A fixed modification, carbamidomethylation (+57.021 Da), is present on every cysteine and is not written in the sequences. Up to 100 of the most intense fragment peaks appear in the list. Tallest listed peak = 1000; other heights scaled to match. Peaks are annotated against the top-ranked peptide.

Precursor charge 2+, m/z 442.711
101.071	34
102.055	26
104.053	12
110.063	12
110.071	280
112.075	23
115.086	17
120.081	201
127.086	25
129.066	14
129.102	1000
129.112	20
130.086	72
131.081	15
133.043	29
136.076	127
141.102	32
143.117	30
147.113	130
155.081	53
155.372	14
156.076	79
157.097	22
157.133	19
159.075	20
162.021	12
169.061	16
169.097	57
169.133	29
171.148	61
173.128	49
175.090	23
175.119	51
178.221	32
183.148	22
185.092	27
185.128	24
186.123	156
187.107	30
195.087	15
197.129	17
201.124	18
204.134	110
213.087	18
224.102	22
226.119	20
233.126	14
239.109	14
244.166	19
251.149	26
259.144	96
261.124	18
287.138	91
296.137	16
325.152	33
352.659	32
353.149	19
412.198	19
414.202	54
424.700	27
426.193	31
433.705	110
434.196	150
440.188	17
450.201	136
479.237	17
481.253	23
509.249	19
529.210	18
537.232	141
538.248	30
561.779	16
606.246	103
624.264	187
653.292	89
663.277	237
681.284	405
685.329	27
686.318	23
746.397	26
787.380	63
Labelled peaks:
- Imm-F, 120.081
- y7, 624.264
- precursor-NH3^2+, 434.196
- Imm-Y, 136.076
- precursor-H2O^2+, 433.705
- y7-H2O, 606.246
- Imm-E, 102.055
- y4, 261.124
- y2-H2O, 129.066
Best match: IFYEAGGAG - moderate
Neutral mass: 883.407 Da

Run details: Experimental condition: run type: standard; material: synthetic tryptic peptide pool. The mass spectrometer used was Orbitrap Fusion ETD, with HCD as the fragmentation method. No biological sample was used; the peptides were synthesised.